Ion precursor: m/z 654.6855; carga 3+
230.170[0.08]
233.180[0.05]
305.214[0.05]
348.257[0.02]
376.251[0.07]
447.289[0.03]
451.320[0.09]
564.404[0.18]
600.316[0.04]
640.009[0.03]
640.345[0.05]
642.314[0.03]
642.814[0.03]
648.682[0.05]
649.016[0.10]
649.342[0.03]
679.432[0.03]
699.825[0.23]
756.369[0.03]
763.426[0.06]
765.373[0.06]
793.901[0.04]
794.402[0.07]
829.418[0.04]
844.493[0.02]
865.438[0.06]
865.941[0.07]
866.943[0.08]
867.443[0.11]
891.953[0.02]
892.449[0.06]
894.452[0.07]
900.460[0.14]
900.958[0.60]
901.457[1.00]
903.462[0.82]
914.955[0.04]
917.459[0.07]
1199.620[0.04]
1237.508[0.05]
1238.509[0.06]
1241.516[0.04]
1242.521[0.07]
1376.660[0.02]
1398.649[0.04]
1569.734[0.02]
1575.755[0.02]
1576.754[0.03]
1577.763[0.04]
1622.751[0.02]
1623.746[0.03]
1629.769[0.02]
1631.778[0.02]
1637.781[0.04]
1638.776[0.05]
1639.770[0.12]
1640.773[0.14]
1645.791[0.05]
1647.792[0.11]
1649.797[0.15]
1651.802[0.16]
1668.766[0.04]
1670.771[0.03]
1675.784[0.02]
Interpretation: (+304.21)-AATTNPSQGEDLK(+304.21) with a sodium ion in place of a proton (+21.982 Da) (unlocalised), 0.40
Neutral mass: 1961.035 Da
Labelled peaks: 451.320 (y1+) | 564.404 (y2+) | 679.432 (y3+) | 1199.620 (y8+) | 600.316 (y8++) | 793.901 (y12++) | 376.251 (b1+) | 447.289 (b2+) | 763.426 (b5+) | 1398.649 (b11+) | 348.257 (a1+) | 648.682 (precursor-H2O+++) | 649.016 (precursor-NH3+++) | 305.214 (intact tag) | 794.402 (y12++ 13C)

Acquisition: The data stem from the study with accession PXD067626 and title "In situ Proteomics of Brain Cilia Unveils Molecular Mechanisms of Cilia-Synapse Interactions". Taxonomy: Mus musculus. Conditions of this sample: extract: streptavidin-enriched biotinylated proteins; fraction: fraction 4. Proteolysis: trypsin. For these spectra the fragmentation method was HCD.